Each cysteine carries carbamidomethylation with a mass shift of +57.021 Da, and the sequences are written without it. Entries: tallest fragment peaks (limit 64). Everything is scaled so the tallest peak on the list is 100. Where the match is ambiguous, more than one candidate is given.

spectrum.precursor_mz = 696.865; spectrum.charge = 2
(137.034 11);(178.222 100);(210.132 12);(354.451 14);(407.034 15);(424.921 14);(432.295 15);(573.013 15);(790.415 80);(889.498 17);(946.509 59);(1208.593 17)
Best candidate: LADFGVSAK[+114.0429]NTR - 90%
Modified residues: a diglycine remnant of ubiquitin on K9; Formula: C59H97N19O20; Bond coverage: 4 of 11; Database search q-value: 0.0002; Species: Homo sapiens; Neutral mass: 1391.715 Da; Residues the ladder does not order: L1-A2, D3-F4, S7-R12
Annotation:
(137.034 11) = ?;(178.222 100) = ?;(210.132 12) = ?;(354.451 14) = ?;(407.034 15) = ?;(424.921 14) = ?;(432.295 15) = ?;(573.013 15) = ?;(790.415 80) = y(6);(889.498 17) = y(7);(946.509 59) = y(8);(1208.593 17) = y(10)

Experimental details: Taxon: Homo sapiens. Sample details: strain: HEK293T; material: cells; genotype: mysterin RING finger and RZ finger mutant (H4014N/H4509A) overexpression; extract: K-ε-GG ubiquitin remnant peptide enrichment. Digestion: trypsin. Spectra were acquired by HCD fragmentation; the instrument was Orbitrap Fusion Lumos.